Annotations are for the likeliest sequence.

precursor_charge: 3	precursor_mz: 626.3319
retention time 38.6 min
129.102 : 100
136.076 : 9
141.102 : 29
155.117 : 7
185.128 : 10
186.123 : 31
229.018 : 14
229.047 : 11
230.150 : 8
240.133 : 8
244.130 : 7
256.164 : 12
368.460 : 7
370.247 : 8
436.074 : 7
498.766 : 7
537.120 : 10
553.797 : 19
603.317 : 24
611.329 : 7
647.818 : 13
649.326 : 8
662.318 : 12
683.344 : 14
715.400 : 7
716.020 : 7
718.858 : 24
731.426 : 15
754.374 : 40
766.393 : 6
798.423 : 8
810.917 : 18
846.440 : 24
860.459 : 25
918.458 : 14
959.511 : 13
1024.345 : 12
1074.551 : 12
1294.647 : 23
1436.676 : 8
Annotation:
136.076	imm. Y
185.128	AL internal
186.123	b1
240.133	b2-NH3
256.164	ALA internal
370.247	b3
603.317	y5
647.818	y11(2+)
683.344	y12(2+)
718.858	y13(2+)
731.426	y6
754.374	y14(2+)
810.917	y15(2+)
846.440	y16(2+)
860.459	y7
918.458	b9
959.511	y8
1074.551	y9
1294.647	y11
Call: [+57.0215]-KALAAAGYDVEKNNSRI, probability 0.60; alternatively K[+57.0215]ALAAAGYDVEKNNSRI, probability 0.25
The peaks do not settle the modification site.

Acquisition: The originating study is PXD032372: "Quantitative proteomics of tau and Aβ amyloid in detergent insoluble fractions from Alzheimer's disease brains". The biological material was derived from Homo sapiens. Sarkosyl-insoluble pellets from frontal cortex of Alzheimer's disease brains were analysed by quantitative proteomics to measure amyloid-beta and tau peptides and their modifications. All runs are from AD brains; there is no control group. Sample details: material: frontal cortex; clinical group: Alzheimer's disease. Digested with Lys-N. Acquired on Orbitrap Eclipse with HCD.